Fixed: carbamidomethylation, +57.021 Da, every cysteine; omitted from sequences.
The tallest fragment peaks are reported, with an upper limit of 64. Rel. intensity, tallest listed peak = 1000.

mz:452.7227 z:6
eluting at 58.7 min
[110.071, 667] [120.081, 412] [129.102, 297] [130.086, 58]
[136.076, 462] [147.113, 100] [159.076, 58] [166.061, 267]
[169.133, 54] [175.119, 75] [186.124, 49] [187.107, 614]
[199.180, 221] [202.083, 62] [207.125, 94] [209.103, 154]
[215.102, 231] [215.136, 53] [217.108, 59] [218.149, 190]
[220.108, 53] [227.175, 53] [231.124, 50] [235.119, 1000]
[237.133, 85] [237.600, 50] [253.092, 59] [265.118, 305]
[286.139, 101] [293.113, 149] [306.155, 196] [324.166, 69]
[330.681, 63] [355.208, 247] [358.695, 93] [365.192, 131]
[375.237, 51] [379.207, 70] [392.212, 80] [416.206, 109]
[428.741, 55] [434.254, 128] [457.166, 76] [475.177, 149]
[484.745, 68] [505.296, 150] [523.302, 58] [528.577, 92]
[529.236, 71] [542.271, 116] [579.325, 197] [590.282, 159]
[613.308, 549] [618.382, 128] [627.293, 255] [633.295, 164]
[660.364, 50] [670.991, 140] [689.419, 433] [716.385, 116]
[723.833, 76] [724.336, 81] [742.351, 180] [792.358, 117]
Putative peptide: ASDNSIIIEGKHDEKQDDHGFISR
Confidence in the match: 0.99
Mods: none | Elemental formula: C114H179N35O42 | Monoisotopic mass: 2710.2947 Da | Precursor mass error: -0.8 ppm | Matched intensity: 27% | Backbone bonds with an ion: 12 of 23 | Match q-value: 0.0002 | Protein: AAEL013338-PA (AaeL_AAEL013338, A0A1S4FYR5) | Protein positions: 106-129 | Taxon: Aedes aegypti | Order not shown by the fragments: A1-S2, D3-S5, G10-K11, D13-D17, G20-F21, I22-S23
Explained peaks: 110.07 -> Imm-H | 120.08 -> Imm-F | 159.08 -> b(2) | 175.12 -> y(1) | 358.70 -> y(6) 2+ | 375.24 -> y(3) | 416.21 -> y(7) 2+ | 457.17 -> b(5)-H2O | 475.18 -> b(5) | 528.58 -> y(13) 3+ | 529.24 -> y(9)-NH3 2+ | 579.33 -> y(5) | 590.28 -> y(15) 3+ | 633.30 -> y(16) 3+ | 670.99 -> y(17) 3+ | 716.39 -> y(6) | 723.83 -> y(12) 2+ | 724.34 -> y(12) 2+ M+1 | 792.36 -> y(13) 2+

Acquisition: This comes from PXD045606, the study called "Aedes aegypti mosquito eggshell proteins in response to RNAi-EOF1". Taxonomy: Aedes aegypti aegypti. The sample was digested using trypsin. Mass spectrometer: Q Exactive Plus.